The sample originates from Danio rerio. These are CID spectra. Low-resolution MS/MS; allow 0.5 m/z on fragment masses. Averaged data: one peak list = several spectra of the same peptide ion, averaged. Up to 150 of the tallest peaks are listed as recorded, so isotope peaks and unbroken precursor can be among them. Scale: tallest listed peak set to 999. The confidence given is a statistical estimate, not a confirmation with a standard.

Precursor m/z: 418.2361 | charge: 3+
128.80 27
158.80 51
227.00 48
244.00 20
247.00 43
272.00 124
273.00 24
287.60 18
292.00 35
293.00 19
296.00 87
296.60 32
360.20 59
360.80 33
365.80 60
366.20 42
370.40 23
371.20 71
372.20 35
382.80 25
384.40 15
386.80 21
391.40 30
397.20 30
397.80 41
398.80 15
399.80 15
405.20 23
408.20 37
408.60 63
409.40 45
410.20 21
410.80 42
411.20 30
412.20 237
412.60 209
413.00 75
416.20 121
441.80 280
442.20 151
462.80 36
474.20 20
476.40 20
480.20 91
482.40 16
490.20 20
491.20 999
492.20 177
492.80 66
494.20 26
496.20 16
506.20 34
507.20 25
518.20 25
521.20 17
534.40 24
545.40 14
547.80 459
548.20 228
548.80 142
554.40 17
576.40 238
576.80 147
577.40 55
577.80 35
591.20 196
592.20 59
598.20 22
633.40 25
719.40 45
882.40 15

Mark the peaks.
397.20 is y3 +SYK; 494.20 is y4 +P; 591.20 is y5 +P; 296.00 is y5²⁺; 719.40 is y6 +K; 360.20 is y6²⁺; 882.40 is y7 +Y; 441.80 is y7²⁺; 491.20 is y8²⁺ +V; 547.80 is y9²⁺ +I; 576.40 is y10²⁺ +G; 272.00 is b3 +TGI; 244.00 is a3; 412.20 is precursor-H2O³⁺; 592.20 is y5 isotope

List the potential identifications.
TGIVYKPPSYK, 0.99

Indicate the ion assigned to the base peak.
What appears at m/z 491.20 is y8²⁺, namely the last 8 residues (VYKPPSYK), charge 2+.